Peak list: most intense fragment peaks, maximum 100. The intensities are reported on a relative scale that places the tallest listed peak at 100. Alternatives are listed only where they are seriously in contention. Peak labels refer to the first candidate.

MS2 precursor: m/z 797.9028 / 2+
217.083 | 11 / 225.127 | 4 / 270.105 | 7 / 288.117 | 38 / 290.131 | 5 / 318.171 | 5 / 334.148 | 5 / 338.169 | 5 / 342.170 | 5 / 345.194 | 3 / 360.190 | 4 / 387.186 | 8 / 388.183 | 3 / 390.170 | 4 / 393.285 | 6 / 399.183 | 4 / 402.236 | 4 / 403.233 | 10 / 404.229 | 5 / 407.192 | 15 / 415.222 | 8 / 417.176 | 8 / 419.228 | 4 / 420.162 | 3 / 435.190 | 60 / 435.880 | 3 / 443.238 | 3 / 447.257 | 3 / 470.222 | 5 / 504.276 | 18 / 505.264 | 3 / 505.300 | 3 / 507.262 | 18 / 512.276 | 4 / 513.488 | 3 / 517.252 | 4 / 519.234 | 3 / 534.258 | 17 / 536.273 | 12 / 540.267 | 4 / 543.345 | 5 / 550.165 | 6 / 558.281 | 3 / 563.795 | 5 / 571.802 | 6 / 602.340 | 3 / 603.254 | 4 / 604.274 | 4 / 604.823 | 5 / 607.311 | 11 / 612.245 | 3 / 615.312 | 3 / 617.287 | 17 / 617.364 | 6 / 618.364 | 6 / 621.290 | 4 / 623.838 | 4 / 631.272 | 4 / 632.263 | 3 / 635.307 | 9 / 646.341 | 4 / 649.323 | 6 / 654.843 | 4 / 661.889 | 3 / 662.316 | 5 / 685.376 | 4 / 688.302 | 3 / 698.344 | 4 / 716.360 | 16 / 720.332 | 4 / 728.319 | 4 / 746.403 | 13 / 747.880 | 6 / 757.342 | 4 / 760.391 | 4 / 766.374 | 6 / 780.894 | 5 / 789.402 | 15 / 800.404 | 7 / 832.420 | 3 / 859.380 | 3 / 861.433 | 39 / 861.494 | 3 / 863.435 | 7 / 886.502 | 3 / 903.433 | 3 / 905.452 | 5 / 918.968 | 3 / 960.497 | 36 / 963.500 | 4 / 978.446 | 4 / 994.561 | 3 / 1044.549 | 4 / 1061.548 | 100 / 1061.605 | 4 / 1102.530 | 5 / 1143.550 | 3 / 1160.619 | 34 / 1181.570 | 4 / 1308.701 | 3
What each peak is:
ion	m/z
y3 +LDR	403.233
y4 +T	504.276
y5 +I	617.364
y6 +E	746.403
y7 +D	861.433
y8 +V	960.497
y9 +T	1061.548
y10 +V	1160.619
b2 +TD	217.083
b3 +A	288.117
b4 +F	435.190
b5 +V	534.258
b6 +T	635.307
b9 +VDE	978.446
y10-H2O++	571.802
b3-H2O	270.105
b4-H2O	417.176
b6-H2O	617.287
b7-H2O	716.360
a4	407.192
a6	607.311
precursor-NH3++	789.402
internal VTVD	415.222
internal AFVT	419.228
Rank 1: TDAFVTVDEITLDR
Estimated confidence: confident
Mods: none | Elemental formula: C69H111N17O26 | Precursor error: +1.5 ppm | Taxon: Brucella abortus | Measured neutral mass: 1593.791 Da

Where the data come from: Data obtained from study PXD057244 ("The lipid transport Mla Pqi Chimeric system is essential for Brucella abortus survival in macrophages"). The biological material was derived from Brucella abortus. Sample details: material: cell lysate; extract: Strep-tag affinity pull-down of MpcA (MagStrep XT beads). The protease here was trypsin. What were the spectra measured on? timsTOF Pro.